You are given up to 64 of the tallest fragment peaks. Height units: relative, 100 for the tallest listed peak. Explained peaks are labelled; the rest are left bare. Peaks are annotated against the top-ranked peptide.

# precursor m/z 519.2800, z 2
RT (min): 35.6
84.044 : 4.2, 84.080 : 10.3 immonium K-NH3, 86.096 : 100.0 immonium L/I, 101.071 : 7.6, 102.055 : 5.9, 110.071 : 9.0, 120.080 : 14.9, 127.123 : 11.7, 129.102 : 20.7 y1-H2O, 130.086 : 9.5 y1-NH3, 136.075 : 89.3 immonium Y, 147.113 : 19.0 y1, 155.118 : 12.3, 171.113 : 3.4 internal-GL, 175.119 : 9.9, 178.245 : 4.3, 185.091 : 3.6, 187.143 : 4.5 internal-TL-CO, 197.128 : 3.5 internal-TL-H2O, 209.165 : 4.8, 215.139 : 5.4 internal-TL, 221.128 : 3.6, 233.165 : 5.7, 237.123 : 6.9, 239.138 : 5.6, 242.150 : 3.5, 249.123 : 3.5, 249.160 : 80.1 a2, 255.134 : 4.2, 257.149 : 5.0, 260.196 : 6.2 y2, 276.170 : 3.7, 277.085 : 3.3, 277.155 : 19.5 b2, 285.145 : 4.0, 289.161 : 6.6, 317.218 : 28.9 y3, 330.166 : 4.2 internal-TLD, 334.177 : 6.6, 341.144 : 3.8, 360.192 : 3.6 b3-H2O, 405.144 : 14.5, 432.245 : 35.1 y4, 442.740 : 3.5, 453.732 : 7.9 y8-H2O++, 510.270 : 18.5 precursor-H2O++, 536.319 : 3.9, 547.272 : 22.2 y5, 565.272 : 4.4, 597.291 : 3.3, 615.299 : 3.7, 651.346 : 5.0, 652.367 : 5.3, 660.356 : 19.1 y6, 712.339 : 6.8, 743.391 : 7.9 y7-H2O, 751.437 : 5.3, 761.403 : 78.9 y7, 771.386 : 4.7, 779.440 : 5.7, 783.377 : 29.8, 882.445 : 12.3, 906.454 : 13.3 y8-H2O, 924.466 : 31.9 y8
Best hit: IYTLDN(+0.98)GLK (very high, 99%)
Modified residues: deamidation on N6
Molecular formula: C47H76N10O16
Theoretical neutral mass: 1036.5441 Da
Matched intensity: 71%
Bond coverage: 8 of 8
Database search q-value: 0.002
Order taken from the database: none

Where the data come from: Species: Prevotella intermedia ATCC 25611 = DSM 20706. Sample conditions: strain: ATCC 25611; medium: brain-heart infusion and tryptic soy broth with hemin, vitamin K and cysteine; time: 24 h growth. The digest was prepared with trypsin. Acquisition was done on Orbitrap Fusion Lumos.